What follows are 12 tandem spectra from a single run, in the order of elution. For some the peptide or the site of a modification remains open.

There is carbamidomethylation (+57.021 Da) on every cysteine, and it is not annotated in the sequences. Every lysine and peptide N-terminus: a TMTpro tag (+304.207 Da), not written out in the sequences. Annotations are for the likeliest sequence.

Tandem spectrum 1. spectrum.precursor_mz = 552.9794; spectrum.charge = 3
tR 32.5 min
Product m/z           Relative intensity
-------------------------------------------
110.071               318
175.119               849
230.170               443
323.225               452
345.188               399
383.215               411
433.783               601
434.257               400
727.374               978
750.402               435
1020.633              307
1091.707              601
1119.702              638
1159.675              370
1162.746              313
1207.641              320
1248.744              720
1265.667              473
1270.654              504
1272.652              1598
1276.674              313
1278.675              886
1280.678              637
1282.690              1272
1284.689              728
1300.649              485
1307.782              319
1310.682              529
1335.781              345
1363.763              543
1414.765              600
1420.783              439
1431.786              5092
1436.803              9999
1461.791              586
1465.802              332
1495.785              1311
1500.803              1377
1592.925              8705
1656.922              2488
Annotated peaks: 175.119 y1 +R, 434.257 b1 +E, 433.783 b2^2+ +K, 1020.633 b4 +PG, 1119.702 b5 +V, 1248.744 b6 +E, 1335.781 b7 +S, 345.188 y3-CH4SO, 727.374 y7-CH4SO, 1159.675 y8-CH4SO, 1091.707 a5, 1307.782 a7, 1656.922 precursor
Ranked matches:
1. EKPGVESM[+15.9949]R - 90%
Precursor error: +0.1 ppm
Neutral mass: 1655.916 Da
Stretches of unproven order: P3-G4

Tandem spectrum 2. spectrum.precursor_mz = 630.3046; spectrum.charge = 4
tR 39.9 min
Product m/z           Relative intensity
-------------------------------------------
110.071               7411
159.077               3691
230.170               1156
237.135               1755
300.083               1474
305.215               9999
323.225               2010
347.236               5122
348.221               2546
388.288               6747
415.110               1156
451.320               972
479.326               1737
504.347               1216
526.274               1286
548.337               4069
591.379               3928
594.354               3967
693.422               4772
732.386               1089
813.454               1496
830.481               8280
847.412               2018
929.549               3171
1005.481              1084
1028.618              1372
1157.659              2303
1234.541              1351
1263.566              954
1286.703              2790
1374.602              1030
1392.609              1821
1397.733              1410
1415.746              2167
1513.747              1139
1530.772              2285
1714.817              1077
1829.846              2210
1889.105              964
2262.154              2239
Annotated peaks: 526.274 y4, 110.071 immonium H, 305.215 cleaved tag
Ranked matches:
1. SAKDS[+79.9663]DDEEEVVHVDR - 45%
2. S[+79.9663]AKDSDDEEEVVHVDR - 15%
The fragments leave the site open.
Neutral mass: 2517.189 Da

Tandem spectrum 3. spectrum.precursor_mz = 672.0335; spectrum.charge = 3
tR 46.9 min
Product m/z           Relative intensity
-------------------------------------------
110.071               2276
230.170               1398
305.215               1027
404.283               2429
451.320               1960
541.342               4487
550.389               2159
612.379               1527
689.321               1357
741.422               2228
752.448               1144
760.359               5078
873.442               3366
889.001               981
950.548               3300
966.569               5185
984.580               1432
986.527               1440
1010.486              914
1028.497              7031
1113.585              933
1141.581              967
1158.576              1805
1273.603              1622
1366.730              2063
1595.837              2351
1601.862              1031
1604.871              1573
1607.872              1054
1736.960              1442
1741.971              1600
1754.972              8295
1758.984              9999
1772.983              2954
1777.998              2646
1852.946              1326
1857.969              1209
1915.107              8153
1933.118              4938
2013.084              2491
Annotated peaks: 451.320 y1 +K, 550.389 y2 +V, 752.448 y4 +SD, 950.548 y6 +PT, 966.569 b3-H3PO4, 1366.730 b7-H3PO4, 305.215 cleaved tag
Ranked matches:
1. CKS[+79.9663]PTSDVK - 80%
2. CKSPT[+79.9663]SDVK - 5%
The fragments leave the site open.
Neutral mass: 2013.079 Da

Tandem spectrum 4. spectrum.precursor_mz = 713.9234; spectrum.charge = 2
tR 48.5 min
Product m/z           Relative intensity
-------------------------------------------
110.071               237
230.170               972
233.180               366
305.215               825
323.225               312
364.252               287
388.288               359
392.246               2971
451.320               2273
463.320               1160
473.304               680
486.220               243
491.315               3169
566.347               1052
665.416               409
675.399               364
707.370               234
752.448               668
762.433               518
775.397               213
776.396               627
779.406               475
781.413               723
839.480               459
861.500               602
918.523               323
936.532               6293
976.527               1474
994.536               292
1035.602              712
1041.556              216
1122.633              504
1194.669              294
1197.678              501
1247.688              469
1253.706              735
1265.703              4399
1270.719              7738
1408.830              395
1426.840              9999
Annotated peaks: 451.320 y1 +K, 566.347 y2 +D, 665.416 y3 +V, 752.448 y4 +S, 839.480 y5 +S, 936.532 y6 +P, 1035.602 y7 +V, 392.246 b1 +S, 491.315 b2 +V, 675.399 b4 +PS, 762.433 b5 +S, 861.500 b6 +V, 976.527 b7 +D, 918.523 y6-H2O, 473.304 b2-H2O, 364.252 a1, 463.320 a2, 1426.840 precursor, 486.220 internal PSSVD, 305.215 cleaved tag
Ranked matches:
1. SVPSSVDK - 99%
Precursor error: -0.1 ppm
Neutral mass: 1425.832 Da
Stretches of unproven order: none

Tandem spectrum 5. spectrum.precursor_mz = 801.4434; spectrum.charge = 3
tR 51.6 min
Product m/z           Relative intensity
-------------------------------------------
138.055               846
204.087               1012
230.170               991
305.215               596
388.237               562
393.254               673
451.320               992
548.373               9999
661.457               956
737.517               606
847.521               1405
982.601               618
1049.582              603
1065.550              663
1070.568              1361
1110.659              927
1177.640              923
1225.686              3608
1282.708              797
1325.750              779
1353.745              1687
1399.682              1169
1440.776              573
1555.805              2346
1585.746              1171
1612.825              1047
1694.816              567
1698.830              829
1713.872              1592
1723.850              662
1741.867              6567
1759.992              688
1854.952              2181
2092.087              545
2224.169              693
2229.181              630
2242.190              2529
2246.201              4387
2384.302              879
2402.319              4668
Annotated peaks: 451.320 y1 +K, 548.373 y2 +P, 661.457 y3 +I, 847.521 y5 +GE, 1049.582 y7 +SD, 1177.640 y9 +GA, 737.517 b1 +K, 982.601 b3 +NM, 1110.659 b4 +Q, 1225.686 b5 +D, 1282.708 b6 +G, 1353.745 b7 +A, 1440.776 b8 +S, 1555.805 b9 +D, 1612.825 b10 +G, 1741.867 b11 +E, 1854.952 b12 +I, 1723.850 b11-H2O, 1325.750 a7, 1713.872 a11, 2402.319 precursor, 305.215 cleaved tag
Ranked matches:
1. KNMQDGASDGEIPK - 99%
Precursor error: -0.4 ppm
Neutral mass: 2401.308 Da
Stretches of unproven order: N2-M3

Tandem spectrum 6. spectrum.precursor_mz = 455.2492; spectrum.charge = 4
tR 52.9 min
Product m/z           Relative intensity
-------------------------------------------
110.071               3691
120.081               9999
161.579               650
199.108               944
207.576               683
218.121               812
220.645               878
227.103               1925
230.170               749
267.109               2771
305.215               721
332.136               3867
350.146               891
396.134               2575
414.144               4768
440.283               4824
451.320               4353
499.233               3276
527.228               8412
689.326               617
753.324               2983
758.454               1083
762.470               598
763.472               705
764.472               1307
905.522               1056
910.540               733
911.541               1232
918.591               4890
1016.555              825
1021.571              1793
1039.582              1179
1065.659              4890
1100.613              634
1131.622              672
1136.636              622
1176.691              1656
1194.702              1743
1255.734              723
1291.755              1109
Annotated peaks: 451.320 y1 +K, 1100.613 y6, 110.071 immonium H, 120.081 immonium F, 305.215 cleaved tag
Ranked matches:
1. HEM[+15.9949]LPEFYK - 90%
Precursor error: -0.1 ppm
Neutral mass: 1816.968 Da
Stretches of unproven order: H1-M3, L4-Y8

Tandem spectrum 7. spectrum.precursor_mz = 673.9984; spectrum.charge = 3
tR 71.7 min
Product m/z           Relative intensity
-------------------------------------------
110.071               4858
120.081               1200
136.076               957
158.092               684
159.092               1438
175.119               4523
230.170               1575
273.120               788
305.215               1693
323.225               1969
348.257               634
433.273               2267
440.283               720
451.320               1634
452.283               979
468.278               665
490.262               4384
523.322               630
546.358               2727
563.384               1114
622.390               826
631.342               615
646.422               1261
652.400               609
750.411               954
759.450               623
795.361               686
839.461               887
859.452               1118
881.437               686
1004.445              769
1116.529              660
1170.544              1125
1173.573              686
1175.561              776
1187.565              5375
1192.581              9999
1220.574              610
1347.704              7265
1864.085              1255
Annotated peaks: 175.119 y1 +R, 452.283 b1 +F, 839.461 b5, 158.092 y1-NH3, 1004.445 y9-CH4SO, 750.411 b4-H2O, 120.081 immonium F, 305.215 cleaved tag
Ranked matches:
1. FTQSALDCM[+15.9949]SVEVGR - 60%
Neutral mass: 2018.973 Da

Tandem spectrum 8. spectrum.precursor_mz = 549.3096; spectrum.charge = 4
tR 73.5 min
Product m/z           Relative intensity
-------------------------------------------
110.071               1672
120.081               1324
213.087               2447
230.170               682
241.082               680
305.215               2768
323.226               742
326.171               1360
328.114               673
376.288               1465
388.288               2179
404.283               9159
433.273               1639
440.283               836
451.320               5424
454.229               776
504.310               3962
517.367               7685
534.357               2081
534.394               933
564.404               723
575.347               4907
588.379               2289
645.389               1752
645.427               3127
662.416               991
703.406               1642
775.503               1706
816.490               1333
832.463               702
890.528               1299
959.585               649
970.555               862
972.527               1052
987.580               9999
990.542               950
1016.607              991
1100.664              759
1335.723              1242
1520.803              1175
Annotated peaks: 451.320 y1 +K, 588.379 y2 +H, 703.406 y3 +D, 816.490 y4 +L, 1016.607 y6 +SL, 1335.723 y9 +GDF, 1520.803 y11 +GQ, 433.273 b1 +Q, 504.310 b2 +A, 575.347 b3 +A, 110.071 immonium H, 120.081 immonium F, 305.215 cleaved tag
Ranked matches:
1. QAAVGQGDFSLLDHK - 99%
Precursor error: +2.4 ppm
Neutral mass: 2193.209 Da
Stretches of unproven order: G5-Q6, G7-F9, S10-L11

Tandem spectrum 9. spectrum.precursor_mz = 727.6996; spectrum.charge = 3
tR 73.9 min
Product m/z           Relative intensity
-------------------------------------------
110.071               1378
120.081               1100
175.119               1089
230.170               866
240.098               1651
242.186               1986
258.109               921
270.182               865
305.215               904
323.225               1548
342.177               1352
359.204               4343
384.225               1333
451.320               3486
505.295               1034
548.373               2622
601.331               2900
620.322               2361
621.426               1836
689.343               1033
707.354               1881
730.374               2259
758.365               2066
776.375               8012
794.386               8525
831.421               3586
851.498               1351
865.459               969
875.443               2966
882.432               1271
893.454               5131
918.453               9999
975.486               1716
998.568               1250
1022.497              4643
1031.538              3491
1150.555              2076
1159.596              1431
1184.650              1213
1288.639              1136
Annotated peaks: 175.119 y1 +R, 359.204 y3 +PS, 601.331 y5 +IE, 730.374 y6 +E, 831.421 y7 +T, 918.453 y8 +S, 1031.538 y9 +L, 1159.596 y10 +Q, 1288.639 y11 +E, 505.295 b2 +AE, 620.322 b3 +D, 707.354 b4 +S, 794.386 b5 +S, 893.454 b6 +V, 1022.497 b7 +E, 1150.555 b8 +Q, 342.177 y3-NH3, 689.343 b4-H2O, 776.375 b5-H2O, 875.443 b6-H2O, 865.459 a6, 240.098 internal EQ-H2O, 258.109 internal EQ, 305.215 cleaved tag
Ranked matches:
1. AEDSSVEQLSTEIEPSR - 99%
Precursor error: +0.0 ppm
Neutral mass: 2180.077 Da
Stretches of unproven order: A1-E2, I13-E14, P15-S16

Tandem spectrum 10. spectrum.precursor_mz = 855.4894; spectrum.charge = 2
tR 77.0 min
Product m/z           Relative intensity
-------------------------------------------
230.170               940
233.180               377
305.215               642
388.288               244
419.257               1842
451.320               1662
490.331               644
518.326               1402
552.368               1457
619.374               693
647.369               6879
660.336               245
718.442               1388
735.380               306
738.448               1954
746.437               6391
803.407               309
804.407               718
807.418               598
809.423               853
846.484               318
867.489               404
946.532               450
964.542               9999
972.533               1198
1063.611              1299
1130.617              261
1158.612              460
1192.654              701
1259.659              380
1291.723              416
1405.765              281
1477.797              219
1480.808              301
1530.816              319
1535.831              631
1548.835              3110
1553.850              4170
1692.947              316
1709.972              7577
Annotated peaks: 451.320 y1 +K, 552.368 y2 +T, 738.448 y3 +W, 867.489 y4 +E, 964.542 y5 +P, 1063.611 y6 +V, 1192.654 y7 +E, 1291.723 y8 +V, 419.257 b1 +N, 518.326 b2 +V, 647.369 b3 +E, 746.437 b4 +V, 972.533 b6 +PE, 1158.612 b7 +W, 1259.659 b8 +T, 946.532 y5-H2O, 490.331 a2, 619.374 a3, 718.442 a4, 1130.617 a7, 846.484 precursor-H2O^2+, 1709.972 precursor, 305.215 cleaved tag
Ranked matches:
1. NVEVPEWTK - 99%
Precursor error: -0.2 ppm
Neutral mass: 1708.964 Da
Stretches of unproven order: none

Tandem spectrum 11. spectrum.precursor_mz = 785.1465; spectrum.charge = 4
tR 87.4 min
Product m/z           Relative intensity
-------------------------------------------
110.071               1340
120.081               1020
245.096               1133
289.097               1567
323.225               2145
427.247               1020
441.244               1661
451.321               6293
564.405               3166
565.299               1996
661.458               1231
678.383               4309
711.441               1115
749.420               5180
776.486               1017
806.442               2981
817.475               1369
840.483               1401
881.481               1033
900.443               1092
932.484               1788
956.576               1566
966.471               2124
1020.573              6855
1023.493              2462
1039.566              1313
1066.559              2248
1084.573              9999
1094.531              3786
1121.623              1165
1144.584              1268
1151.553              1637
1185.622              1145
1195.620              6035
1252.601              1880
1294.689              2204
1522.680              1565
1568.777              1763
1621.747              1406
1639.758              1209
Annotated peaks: 451.321 y1 +K, 564.405 y2 +L, 711.441 y3 +M[+15.9949], 840.483 y4 +E, 1084.573 y6 +PM[+15.9949], 1185.622 y7 +T, 565.299 b2 +EM, 678.383 b3 +L, 749.420 b4 +A, 806.442 b5 +G, 966.471 b6 +C, 1023.493 b7 +G, 1094.531 b8 +A, 1151.553 b9 +G, 1252.601 b10 +T, 1639.758 b13 +CQV, 776.486 y4-CH4SO, 1020.573 y6-CH4SO, 1066.559 y6-H2O, 1121.623 y7-CH4SO, 1522.680 b12-H2O, 1621.747 b13-H2O, 245.096 internal PM[+15.9949], 289.097 internal CQ
Ranked matches:
1. EMLAGCGAGTCQVIVTTPM[+15.9949]EM[+15.9949]LK - 99%
Precursor error: -0.9 ppm
Neutral mass: 3136.557 Da
Stretches of unproven order: E1-M2, C11-V13, I14-T16, P18-M19

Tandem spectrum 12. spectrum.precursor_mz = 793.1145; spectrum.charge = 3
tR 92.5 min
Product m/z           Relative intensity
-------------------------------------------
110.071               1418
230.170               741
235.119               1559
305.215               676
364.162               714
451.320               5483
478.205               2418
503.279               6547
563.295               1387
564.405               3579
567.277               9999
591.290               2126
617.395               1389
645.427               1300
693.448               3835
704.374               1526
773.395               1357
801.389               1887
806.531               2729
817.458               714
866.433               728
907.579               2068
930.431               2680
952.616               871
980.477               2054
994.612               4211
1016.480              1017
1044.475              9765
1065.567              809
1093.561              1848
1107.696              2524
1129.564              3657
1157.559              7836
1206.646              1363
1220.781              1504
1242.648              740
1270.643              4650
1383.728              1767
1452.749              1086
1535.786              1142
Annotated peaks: 451.320 y1 +K, 564.405 y2 +I, 693.448 y3 +E, 806.531 y4 +L, 907.579 y5 +T, 994.612 y6 +S, 1107.696 y7 +L, 1220.781 y8 +L, 567.277 b2 +M[+15.9949]D, 801.389 b4 +PH, 930.431 b5 +E, 1044.475 b6 +N, 1157.559 b7 +I, 1270.643 b8 +L, 1383.728 b9 +L, 503.279 b2-CH4SO, 866.433 b5-CH4SO, 980.477 b6-CH4SO, 1093.561 b7-CH4SO, 1206.646 b8-CH4SO, 1452.749 b10-H2O, 773.395 a4, 1016.480 a6, 1129.564 a7, 1242.648 a8, 235.119 internal PH, 364.162 internal PHE, 478.205 internal PHEN, 591.290 internal PHENI, 704.374 internal PHENIL, 110.071 immonium H, 305.215 cleaved tag
Ranked matches:
1. M[+15.9949]DPHENILLSTLEIK - 99%
Precursor error: -0.1 ppm
Neutral mass: 2376.322 Da
Stretches of unproven order: M1-D2, P3-H4

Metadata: The material is from Rattus norvegicus. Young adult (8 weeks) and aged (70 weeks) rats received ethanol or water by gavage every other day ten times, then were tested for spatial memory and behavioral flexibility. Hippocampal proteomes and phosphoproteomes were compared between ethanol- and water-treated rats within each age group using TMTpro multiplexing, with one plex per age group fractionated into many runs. The sample: material: hippocampus; time: young adult (8 weeks old at start); tmt mix: ethanol gavage and water gavage rats; fraction: 2. The digest was prepared with trypsin. Analysis was carried out on Q Exactive HF.